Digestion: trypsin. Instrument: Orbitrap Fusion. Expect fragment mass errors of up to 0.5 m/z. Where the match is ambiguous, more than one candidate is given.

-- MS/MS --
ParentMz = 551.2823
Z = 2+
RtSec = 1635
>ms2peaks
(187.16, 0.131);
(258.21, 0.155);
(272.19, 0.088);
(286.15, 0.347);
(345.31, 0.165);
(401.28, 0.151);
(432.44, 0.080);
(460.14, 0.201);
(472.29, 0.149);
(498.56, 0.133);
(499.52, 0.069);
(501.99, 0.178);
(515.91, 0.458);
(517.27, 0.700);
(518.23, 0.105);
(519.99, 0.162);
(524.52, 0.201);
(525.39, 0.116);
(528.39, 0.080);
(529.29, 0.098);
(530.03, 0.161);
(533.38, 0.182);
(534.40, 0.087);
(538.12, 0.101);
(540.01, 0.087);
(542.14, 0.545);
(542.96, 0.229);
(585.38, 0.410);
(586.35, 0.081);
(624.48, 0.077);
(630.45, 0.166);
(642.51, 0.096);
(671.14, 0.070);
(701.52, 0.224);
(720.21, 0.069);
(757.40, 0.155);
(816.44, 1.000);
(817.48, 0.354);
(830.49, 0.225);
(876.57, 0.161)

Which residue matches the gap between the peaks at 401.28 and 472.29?
The residue matching the gap of 71.01 is alanine (A), residue mass 71.04.

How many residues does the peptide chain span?
Number of residues: 10.

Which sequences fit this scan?
VWDALGDPTK
Match probability: 0.99

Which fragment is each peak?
{"y_3": 345.31, "y_5": 517.27, "y_6": 630.45, "y_7": 701.52, "y_8": 816.44, "y_9 2+": 501.99, "b_2": 286.15, "b_3": 401.28, "b_4": 472.29, "b_5": 585.38, "b_6": 642.51, "b_7": 757.40, "b_6-H2O": 624.48, "a_2": 258.21, "precursor-H2O 2+": 542.14, "y_5 13C": 518.23, "b_5 13C": 586.35, "y_8 13C": 817.48}

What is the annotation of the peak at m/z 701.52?
The signal at m/z 701.52 is annotated y_7: the last 7 residues (ALGDPTK), charge 1+.